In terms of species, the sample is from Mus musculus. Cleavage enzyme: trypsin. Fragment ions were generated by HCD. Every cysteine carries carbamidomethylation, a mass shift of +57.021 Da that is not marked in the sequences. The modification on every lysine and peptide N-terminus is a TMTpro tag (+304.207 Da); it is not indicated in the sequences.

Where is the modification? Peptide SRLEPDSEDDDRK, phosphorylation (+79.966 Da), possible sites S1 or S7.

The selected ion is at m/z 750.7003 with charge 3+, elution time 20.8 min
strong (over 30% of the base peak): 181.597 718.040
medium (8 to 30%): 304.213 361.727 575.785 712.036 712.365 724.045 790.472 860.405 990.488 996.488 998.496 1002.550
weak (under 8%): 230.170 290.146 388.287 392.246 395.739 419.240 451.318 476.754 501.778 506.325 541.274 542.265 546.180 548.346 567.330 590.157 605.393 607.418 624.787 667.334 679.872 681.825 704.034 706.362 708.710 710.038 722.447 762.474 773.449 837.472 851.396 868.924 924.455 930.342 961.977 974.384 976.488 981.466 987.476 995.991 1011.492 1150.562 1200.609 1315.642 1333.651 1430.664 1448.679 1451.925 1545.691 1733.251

b6++ at 501.778, b4 at 790.472 and b6 at 1002.550 will fit S7 but will not fit S1. The site turns out to be S7: SRLEPDS[+79.9663]EDDDRK.

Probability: 0.99
Assigned peaks:
718.04	parent-H3PO4+++
361.73	y3++
1002.55	b6
575.79	y7-H3PO4++
304.21	y2++
790.47	b4
419.24	y4++
1430.66	b10-H3PO4
501.78	b6++
1315.64	b9-H3PO4
451.32	y1
1150.56	y7-H3PO4
681.83	y9-H3PO4++
851.40	b12-H3PO4++
1545.69	b11-H3PO4
722.45	y3
395.74	b4++
392.25	b1
548.35	b2
607.42	y2
1200.61	b8-H3PO4
476.75	y5++
837.47	y4
541.27	y6++
773.45	b4-NH3
762.47	a4